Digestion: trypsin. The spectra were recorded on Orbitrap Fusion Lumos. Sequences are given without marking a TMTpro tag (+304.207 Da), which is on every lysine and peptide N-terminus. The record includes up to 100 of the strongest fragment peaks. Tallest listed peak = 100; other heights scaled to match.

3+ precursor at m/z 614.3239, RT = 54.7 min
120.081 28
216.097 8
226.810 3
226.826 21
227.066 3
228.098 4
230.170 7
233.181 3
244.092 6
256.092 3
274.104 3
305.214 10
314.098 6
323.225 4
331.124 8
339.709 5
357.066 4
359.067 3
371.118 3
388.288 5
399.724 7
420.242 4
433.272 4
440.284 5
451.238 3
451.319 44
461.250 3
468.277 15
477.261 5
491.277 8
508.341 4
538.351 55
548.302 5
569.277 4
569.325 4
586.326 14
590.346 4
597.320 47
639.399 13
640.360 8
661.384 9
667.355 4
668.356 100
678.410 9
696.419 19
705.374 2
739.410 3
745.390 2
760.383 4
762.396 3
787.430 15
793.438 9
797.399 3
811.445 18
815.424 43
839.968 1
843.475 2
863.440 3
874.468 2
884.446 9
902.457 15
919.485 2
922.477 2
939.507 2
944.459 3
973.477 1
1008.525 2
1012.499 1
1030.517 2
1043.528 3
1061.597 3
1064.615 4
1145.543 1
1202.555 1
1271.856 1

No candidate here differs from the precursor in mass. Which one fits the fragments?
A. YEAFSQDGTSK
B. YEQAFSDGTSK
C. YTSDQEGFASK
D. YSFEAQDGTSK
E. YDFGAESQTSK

Choice A (YEAFSQDGTSK).

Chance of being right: 99%
Peak annotations: 451.319 is y1 +K, 538.351 is y2 +S, 639.399 is y3 +T, 696.419 is y4 +G, 811.445 is y5 +D, 939.507 is y6 +Q, 468.277 is b1 +Y, 597.320 is b2 +E, 668.356 is b3 +A, 815.424 is b4 +F, 902.457 is b5 +S, 1030.517 is b6 +Q, 1145.543 is b7 +D, 1202.555 is b8 +G, 678.410 is y4-H2O, 339.709 is y4-H2O²⁺, 793.438 is y5-H2O, 922.477 is y6-NH3, 461.250 is y6-H2O²⁺, 1008.525 is y7-H2O, 884.446 is b5-H2O, 1012.499 is b6-H2O, 440.284 is a1, 569.325 is a2, 640.360 is a3, 787.430 is a4, 216.097 is int SQ, 244.092 is int QD, 256.092 is int DGT-H2O, 274.104 is int DGT, 331.124 is int SQD, 120.081 is Imm-F, 305.214 is cleaved tag